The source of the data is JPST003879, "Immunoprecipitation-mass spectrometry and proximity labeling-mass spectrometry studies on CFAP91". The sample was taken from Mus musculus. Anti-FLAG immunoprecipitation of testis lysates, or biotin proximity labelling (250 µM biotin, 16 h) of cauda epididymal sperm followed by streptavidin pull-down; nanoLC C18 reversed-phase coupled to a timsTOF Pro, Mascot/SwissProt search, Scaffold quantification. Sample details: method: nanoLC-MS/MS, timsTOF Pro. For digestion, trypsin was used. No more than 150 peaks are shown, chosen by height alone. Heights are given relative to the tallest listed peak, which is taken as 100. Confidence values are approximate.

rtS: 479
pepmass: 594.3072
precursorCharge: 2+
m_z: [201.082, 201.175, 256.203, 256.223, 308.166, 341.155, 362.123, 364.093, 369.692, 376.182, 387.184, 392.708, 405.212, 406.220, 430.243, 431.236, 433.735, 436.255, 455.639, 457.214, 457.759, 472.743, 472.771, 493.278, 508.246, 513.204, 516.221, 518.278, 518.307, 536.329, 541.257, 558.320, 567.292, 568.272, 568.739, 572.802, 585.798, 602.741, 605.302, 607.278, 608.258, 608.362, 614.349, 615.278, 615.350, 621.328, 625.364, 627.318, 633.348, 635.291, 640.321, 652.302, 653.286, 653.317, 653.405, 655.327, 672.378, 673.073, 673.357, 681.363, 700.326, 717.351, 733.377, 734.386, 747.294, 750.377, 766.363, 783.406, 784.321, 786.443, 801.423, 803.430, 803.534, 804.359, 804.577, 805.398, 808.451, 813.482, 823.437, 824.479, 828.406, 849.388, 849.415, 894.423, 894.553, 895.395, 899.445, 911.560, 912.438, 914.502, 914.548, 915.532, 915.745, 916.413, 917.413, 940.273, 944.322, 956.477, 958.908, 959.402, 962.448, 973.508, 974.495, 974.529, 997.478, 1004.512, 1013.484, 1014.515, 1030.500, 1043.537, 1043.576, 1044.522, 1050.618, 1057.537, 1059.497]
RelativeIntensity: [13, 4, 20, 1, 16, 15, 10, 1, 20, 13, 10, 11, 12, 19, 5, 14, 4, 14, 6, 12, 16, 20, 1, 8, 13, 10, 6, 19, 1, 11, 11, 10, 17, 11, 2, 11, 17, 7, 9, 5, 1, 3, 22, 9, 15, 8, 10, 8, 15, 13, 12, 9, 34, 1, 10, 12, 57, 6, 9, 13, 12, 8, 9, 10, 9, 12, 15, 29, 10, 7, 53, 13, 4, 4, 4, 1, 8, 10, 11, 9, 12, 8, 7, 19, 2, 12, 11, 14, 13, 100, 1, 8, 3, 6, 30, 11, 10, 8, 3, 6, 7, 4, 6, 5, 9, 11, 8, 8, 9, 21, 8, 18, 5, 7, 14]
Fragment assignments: y5 at 672.38, y6 +E at 801.42, y7 +I at 914.50, y7²⁺ at 457.76, y8 +E at 1043.54, b3 +(cam)-SEI at 387.18, b4 +E at 516.22, b5 +H at 653.29, b6 +L at 766.36, b7 +Q at 894.42, y3-NH3 at 405.21, y6-H2O at 783.41, y6-NH3²⁺ at 392.71, b5-H2O at 635.29, prec-NH3²⁺ at 585.80, internal EHLQ at 508.25
Likeliest peptide: (cam)-SEIEHLQFK (0.80)